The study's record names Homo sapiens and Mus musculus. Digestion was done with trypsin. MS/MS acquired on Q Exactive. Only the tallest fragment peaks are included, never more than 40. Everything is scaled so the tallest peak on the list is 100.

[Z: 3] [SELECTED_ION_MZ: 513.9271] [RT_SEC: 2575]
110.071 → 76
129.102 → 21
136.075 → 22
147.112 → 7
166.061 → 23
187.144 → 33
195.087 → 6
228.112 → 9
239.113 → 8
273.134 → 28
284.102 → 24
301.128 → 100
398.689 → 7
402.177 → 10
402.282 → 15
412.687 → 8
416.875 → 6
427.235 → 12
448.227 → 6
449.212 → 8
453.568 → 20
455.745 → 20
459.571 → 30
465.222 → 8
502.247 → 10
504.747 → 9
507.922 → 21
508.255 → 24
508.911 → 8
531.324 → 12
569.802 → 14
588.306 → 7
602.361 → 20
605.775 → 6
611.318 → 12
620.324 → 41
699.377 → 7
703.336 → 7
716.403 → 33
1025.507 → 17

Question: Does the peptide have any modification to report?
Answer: Yes; deamidation on N5.

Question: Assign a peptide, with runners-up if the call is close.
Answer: YHTIN(+0.98)GHNAEVRK
Certainty: almost certain, 99%

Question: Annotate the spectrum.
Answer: b2 = 301.13, imm. H = 110.07, y11++ = 620.32, y6 = 716.40, y12+++ = 459.57, a2 = 273.13, prec-NH3+++ = 508.26, imm. Y = 136.08, y1-H2O = 129.10, prec-H2O+++ = 507.92, y5 = 602.36, y8++ = 455.75, y9 = 1025.51, y3 = 402.28, y10++ = 569.80, y11-H2O++ = 611.32, y4 = 531.32, y7++ = 427.24, b3 = 402.18, y9-NH3++ = 504.75, b7++ = 412.69, HT internal = 239.11, y1 = 147.11, y6-NH3 = 699.38, GH internal = 195.09